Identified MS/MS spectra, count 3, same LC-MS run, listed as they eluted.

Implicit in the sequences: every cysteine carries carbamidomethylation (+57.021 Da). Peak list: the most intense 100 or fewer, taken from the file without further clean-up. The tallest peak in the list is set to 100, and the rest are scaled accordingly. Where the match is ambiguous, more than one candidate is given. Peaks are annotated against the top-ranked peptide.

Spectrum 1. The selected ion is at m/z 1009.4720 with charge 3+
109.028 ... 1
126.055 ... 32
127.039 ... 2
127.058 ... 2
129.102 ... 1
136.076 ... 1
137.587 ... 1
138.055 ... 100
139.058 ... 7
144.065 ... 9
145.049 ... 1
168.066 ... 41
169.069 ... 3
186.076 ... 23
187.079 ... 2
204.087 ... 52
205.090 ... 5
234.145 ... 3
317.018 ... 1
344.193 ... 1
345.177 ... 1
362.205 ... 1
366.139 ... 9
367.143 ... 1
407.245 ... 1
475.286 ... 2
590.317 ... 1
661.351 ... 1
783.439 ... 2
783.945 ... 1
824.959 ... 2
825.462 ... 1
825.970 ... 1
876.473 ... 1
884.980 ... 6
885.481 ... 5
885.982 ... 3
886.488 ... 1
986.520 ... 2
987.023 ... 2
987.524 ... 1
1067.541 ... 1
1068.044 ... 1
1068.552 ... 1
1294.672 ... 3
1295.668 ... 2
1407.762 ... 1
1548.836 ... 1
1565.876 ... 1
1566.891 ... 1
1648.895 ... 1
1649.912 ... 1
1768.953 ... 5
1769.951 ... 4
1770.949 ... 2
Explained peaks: 129.102: y1-H2O; 138.055: ox HexNAc fragment; 139.058: ox HexNAc fragment+i; 144.065: ox HexNAc fragment; 168.066: ox HexNAc-2H2O; 169.069: ox HexNAc-2H2O+i; 186.076: ox HexNAc-H2O; 187.079: ox HexNAc-H2O+i; 204.087: ox HexNAc; 205.090: ox HexNAc+i; 234.145: y2; 344.193: y3-H2O; 345.177: y3-NH3; 362.205: y3; 366.139: ox HexHexNAc; 367.143: ox HexHexNAc+i; 475.286: y4; 661.351: y6; 783.439: Y0²⁺; 783.945: Y0²⁺+i; 884.980: Y1²⁺; 885.481: Y1²⁺+i; 885.982: Y1²⁺+2i; 886.488: Y1²⁺+3i; 986.520: Y2²⁺; 987.023: Y2²⁺+i; 987.524: Y2²⁺+2i; 1768.953: Y1; 1769.951: Y1+i; 1770.949: Y1+2i
Sequences that fit:
1. LHRLN(HexNAc4Hex4)ASIADLQSK [90%]

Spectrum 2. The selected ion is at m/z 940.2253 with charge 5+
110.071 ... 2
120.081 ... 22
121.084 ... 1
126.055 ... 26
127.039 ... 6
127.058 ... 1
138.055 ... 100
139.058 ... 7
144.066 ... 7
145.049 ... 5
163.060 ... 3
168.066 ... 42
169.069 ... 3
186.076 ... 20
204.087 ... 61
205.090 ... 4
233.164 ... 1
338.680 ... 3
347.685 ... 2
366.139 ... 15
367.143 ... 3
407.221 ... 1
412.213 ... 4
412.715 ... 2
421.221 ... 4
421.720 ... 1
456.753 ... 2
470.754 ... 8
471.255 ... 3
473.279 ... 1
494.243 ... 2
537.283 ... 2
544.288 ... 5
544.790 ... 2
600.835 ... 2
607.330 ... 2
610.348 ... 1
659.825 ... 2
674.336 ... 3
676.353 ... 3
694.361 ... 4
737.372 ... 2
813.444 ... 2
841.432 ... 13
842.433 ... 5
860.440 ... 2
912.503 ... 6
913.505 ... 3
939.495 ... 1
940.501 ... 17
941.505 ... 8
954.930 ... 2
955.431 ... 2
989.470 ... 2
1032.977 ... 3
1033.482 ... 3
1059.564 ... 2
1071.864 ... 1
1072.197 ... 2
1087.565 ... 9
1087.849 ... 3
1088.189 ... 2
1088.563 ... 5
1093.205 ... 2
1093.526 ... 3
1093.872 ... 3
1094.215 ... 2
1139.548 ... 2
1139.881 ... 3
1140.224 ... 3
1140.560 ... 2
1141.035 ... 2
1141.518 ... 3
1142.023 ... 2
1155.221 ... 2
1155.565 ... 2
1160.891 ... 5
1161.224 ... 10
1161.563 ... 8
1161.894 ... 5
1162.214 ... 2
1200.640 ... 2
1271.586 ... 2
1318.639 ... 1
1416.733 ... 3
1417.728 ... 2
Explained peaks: 110.071: Imm-H; 120.081: Imm-F; 121.084: Imm-F+i; 138.055: ox HexNAc fragment; 139.058: ox HexNAc fragment+i; 144.066: ox HexNAc fragment; 168.066: ox HexNAc-2H2O; 169.069: ox HexNAc-2H2O+i; 186.076: ox HexNAc-H2O; 204.087: ox HexNAc; 205.090: ox HexNAc+i; 338.680: b6-H2O²⁺; 347.685: b6²⁺; 366.139: ox HexHexNAc; 367.143: ox HexHexNAc+i; 412.213: b7-H2O²⁺; 412.715: b7-H2O²⁺+i; 421.221: b7²⁺; 421.720: b7²⁺+i; 470.754: b8²⁺; 471.255: b8²⁺+i; 473.279: y4-CH4SO; 494.243: b4; 537.283: y4; 544.288: b9²⁺; 544.790: b9²⁺+i; 600.835: b10²⁺; 607.330: b5; 659.825: y11²⁺; 674.336: y5; 676.353: b6-H2O; 694.361: b6; 737.372: b13²⁺; 841.432: b7; 842.433: b7+i; 860.440: y7; 989.470: y8; 1087.565: b9; 1088.563: b9+i; 1093.205: Y0³⁺; 1160.891: Y1³⁺; 1161.224: Y1³⁺+i; 1161.563: Y1³⁺+2i; 1161.894: Y1³⁺+3i; 1200.640: b10; 1318.639: y11; 1416.733: b12; 1417.728: b12+i
Sequences that fit:
1. RHAELSFVFLTDGVTGN(HexNAc3Hex5)DSLEESVHSM(ox)RK [90%]

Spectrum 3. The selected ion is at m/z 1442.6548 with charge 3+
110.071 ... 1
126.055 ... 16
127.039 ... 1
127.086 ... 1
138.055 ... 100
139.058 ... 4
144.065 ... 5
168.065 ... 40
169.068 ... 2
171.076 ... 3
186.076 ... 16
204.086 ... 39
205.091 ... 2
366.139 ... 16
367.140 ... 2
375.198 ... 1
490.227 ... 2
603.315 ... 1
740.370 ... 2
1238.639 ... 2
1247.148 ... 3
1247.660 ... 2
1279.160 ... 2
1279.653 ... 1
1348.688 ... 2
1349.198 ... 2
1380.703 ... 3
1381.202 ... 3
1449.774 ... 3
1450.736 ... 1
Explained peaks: 110.071: Imm-H; 138.055: ox HexNAc fragment; 139.058: ox HexNAc fragment+i; 144.065: ox HexNAc fragment; 168.065: ox HexNAc-2H2O; 169.068: ox HexNAc-2H2O+i; 186.076: ox HexNAc-H2O; 204.086: ox HexNAc; 205.091: ox HexNAc+i; 366.139: ox HexHexNAc; 367.140: ox HexHexNAc+i; 375.198: y3; 490.227: y4; 603.315: y5; 740.370: y6; 1279.160: Y0²⁺; 1279.653: Y0²⁺+i; 1380.703: Y1²⁺; 1381.202: Y1²⁺+i; 1449.774: y12
Sequences that fit:
1. M(ox)IENGSLSFLPTLRELHLDNNK plus an N-glycan near 1769 Da; its composition is open [90%]

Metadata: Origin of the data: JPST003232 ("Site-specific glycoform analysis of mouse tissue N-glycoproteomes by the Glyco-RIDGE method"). The sample was prepared from Mus musculus. The study maps site-specific N-glycoforms across six mouse tissues (kidney, liver, pancreas, spleen, stomach, testis) to compare glycan heterogeneity between tissues. It uses an MS1-based glycopeptide detection method (Glyco-RIDGE). Glycopeptides were desialylated and some were fractionated on reversed-phase (ODS) before LC-MS. Tissue proteins digested, glycopeptides enriched and desialylated (sialidase), optionally fractionated on ODS; analysed on monolithic column nanoLC with LTQ Orbitrap Velos, data-dependent HCD. Experimental condition: material: stomach. Proteolysis was carried out with trypsin. Instrument: LTQ Orbitrap Velos.